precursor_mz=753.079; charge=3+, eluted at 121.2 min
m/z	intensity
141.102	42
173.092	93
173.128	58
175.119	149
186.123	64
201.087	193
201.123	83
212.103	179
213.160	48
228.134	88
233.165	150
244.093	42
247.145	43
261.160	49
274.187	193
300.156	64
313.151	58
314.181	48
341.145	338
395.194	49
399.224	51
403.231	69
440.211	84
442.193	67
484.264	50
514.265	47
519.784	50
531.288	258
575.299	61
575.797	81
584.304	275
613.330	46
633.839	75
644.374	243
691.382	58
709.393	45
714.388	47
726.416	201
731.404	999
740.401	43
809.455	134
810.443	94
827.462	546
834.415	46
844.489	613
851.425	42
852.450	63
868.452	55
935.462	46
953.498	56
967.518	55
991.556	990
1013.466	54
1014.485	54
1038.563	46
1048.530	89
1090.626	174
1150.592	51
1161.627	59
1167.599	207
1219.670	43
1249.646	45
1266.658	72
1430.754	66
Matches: {"AEVQK[Carbamidomethyl]LTPNEVFLSIQEVR": "75%"}
Measured neutral mass: 2256.215 Da
Fragment assignments: 175.119 y1 +R, 274.187 y2 +V, 403.231 y3 +E, 531.288 y4 +Q, 644.374 y5 +I, 731.404 y6 +S, 844.489 y7 +L, 991.556 y8 +F, 1090.626 y9 +V, 1219.670 y10 +E, 1430.754 y12 +PN, 201.087 b2 +AE, 300.156 b3 +V, 613.330 b5 +QK[Carbamidomethyl], 726.416 b6 +L, 827.462 b7 +T, 1038.563 b9 +PN, 519.784 b9^2+, 1167.599 b10 +E, 584.304 b10^2+, 1266.658 b11 +V, 633.839 b11^2+, 514.265 y4-NH3, 314.181 y5-NH3^2+, 709.393 b6-NH3, 809.455 b7-H2O, 810.443 b7-NH3, 575.299 b10-H2O^2+, 575.797 b10-NH3^2+, 1249.646 b11-NH3, 173.092 a2, 173.128 internal LS-CO, 201.123 internal LS, 212.103 internal PN, 228.134 internal VQ, 233.165 internal FL-CO, 244.093 internal NE, 247.145 internal VF, 261.160 internal FL, 313.151 internal TPN, 341.145 internal PNE, 440.211 internal PNEV, 442.193 internal TPNE

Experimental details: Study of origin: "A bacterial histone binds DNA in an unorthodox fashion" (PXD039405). Experimental condition: organism: Bdellovibrio bacteriovorus; material: cells; extract: whole cell extract; method: Q Exactive, HCD, 120 min gradient. The protease here was trypsin. Fragmentation used: HCD.